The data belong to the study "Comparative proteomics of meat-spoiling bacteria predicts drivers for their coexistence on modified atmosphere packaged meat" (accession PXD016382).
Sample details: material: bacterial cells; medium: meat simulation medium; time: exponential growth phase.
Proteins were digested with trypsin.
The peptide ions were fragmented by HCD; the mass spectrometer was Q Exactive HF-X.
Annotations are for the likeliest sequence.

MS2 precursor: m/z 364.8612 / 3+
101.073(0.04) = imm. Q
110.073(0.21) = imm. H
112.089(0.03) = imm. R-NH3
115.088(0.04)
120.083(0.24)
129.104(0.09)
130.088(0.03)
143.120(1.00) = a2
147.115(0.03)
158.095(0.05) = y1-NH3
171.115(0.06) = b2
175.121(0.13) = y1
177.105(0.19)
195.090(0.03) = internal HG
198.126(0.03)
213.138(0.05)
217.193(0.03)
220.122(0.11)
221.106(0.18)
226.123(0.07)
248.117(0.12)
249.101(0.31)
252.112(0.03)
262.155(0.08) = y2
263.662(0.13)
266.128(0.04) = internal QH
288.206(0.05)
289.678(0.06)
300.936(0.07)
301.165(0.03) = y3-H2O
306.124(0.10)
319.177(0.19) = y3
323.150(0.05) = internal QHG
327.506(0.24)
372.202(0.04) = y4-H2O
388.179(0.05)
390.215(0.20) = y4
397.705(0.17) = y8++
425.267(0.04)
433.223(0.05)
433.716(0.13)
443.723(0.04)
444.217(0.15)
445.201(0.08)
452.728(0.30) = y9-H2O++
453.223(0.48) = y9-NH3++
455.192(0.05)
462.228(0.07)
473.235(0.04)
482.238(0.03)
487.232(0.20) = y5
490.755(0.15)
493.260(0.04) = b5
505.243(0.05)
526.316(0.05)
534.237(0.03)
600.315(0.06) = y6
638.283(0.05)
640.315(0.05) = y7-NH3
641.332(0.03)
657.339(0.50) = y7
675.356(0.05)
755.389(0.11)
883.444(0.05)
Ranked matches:
* GIQHGLD(-18.01)AGSR | 85%
Error: +13.3 ppm; Matched intensity: 53%; Bond coverage: 9 of 10; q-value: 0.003; Stretches of unproven order: G1-I2